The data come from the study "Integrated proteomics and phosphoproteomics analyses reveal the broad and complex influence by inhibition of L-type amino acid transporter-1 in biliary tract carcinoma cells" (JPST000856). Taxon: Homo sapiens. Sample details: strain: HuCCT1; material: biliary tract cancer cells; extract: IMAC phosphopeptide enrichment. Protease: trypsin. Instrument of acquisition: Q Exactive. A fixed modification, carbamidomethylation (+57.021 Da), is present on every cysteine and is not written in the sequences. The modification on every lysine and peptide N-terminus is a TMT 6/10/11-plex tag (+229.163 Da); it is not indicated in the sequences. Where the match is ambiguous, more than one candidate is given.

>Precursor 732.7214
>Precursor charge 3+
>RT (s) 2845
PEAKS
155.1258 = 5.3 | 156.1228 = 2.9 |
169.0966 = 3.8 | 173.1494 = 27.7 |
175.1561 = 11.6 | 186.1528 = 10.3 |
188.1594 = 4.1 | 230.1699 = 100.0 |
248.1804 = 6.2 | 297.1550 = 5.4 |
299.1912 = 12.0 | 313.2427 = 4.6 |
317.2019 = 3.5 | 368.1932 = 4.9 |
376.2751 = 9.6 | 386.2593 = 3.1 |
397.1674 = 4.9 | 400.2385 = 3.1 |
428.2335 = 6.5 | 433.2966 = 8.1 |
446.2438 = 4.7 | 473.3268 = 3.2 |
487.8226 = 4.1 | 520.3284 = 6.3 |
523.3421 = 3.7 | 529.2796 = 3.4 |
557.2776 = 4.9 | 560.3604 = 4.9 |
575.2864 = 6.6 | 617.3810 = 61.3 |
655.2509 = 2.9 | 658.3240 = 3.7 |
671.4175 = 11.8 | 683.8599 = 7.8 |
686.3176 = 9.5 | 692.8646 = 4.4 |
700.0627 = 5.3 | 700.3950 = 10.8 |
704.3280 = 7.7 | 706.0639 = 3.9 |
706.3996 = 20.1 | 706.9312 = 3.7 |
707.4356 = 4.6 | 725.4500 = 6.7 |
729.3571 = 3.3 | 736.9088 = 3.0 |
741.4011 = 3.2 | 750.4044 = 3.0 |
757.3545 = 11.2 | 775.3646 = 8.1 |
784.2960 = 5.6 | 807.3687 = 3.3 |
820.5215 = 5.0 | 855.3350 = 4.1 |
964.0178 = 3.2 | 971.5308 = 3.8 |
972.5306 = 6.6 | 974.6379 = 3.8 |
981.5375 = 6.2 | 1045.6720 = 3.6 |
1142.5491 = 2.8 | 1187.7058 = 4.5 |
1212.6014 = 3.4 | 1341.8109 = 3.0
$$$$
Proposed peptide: S(+79.97)EEEAPAQAKPSGK - 0.99
Modified residues: phosphorylation on S1
Molecular formula: C83[13C]12H158N20[15N]3O33P
Precursor error: -0.9 ppm
Explained intensity: 58%
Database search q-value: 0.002
Taxon: Homo sapiens
Cleavage: one end was not made by the enzyme
Peak labels: 230.1699 tag ion; 297.1550 int PAQ; 368.1932 int APAQ; 376.2751 y1; 397.1674 b1; 428.2335 b2-H3PO4; 433.2966 y2; 487.8226 y5++; 520.3284 y3; 523.3421 y6++; 557.2776 b3-H3PO4; 617.3810 y4; 655.2509 b3; 671.4175 y9++; 686.3176 b4-H3PO4; 700.0627 prec-H3PO4+++; 700.3950 prec-H3PO4+++ 13C; 706.9312 y10++; 707.4356 y10++ 13C; 725.4500 int PAQAK; 741.4011 b10-H3PO4++; 757.3545 b5-H3PO4; 784.2960 b4; 855.3350 b5; 974.6379 y5; 1045.6720 y6; 1341.8109 y9